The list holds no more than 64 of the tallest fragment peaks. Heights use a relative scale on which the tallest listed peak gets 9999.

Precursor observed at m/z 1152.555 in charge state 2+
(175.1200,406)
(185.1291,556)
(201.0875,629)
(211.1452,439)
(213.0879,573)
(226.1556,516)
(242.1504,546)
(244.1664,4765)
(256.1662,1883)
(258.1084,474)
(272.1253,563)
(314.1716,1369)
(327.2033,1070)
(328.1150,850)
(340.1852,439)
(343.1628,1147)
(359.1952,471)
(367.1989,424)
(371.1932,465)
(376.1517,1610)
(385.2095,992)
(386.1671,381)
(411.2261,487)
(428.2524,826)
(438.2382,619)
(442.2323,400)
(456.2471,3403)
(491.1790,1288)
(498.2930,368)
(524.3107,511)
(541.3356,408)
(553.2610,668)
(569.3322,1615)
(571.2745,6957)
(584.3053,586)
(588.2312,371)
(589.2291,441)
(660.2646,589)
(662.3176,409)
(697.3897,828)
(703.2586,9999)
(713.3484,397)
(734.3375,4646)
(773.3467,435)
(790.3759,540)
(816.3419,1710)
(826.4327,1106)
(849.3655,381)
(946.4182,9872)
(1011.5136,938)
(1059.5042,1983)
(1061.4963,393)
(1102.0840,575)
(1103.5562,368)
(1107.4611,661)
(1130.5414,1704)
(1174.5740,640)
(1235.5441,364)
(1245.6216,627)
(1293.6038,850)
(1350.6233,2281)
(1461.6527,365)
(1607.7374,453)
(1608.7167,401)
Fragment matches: 703.2586 is internal-PDYPDD | 946.4182 is y8 | 571.2745 is y5 | 244.1664 is y2 | 734.3375 is y6 | 456.2471 is b5 | 1350.6233 is y12 | 1059.5042 is y9 | 256.1662 is b3 | 1130.5414 is y10 | 569.3322 is b6 | 376.1517 is internal-PDY | 314.1716 is internal-IAE | 491.1790 is internal-DYPD | 826.4327 is b8 | 327.2033 is b4 | 385.2095 is internal-AIAE | 1011.5136 is b10 | 328.1150 is internal-PDD | 1293.6038 is y11 | 697.3897 is b7 | 428.2524 is a5 | 553.2610 is y5-H2O | 1174.5740 is b11 | 201.0875 is internal-AE | 1245.6216 is b12 | 438.2382 is b5-H2O | 213.0879 is internal-PD | 185.1291 is internal-AI | 242.1504 is internal-LQ | 226.1556 is y2-H2O | 258.1084 is internal-QE | 359.1952 is y3 | 371.1932 is internal-ELQ | 1607.7374 is y14 | 211.1452 is internal-LP | 541.3356 is a6 | 442.2323 is internal-AELQ | 386.1671 is internal-QEQ | 849.3655 is y7 | 588.2312 is internal-PDYPD | 1461.6527 is y13-NH3
Shortlist:
* AAIAELQEQGYALPDYPDDPK [99%]
Modifications: none; Calculated monoisotopic mass: 2303.0958 Da; Matched intensity: 85%; Backbone bonds with an ion: 16 of 20; Protein match: Isocitrate dehydrogenase [NADP] (icd2, A0ABY3ZAJ5); Observed mass: 2303.095 Da; Residues the ladder does not order: A1-I3, P17-D18, P20-K21

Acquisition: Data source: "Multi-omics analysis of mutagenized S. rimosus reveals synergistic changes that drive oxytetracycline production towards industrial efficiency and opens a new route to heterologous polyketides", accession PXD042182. Source organism: Streptomyces rimosus subsp. rimosus. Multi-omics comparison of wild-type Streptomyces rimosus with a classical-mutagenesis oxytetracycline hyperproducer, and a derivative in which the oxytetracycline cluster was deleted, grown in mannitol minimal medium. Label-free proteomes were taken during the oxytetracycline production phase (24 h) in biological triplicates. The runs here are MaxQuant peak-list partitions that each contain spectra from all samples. The sample: material: cells. The proteins underwent trypsin digestion. The spectra were recorded on Q Exactive HF. Note that fragments of known charge are reported as if singly charged.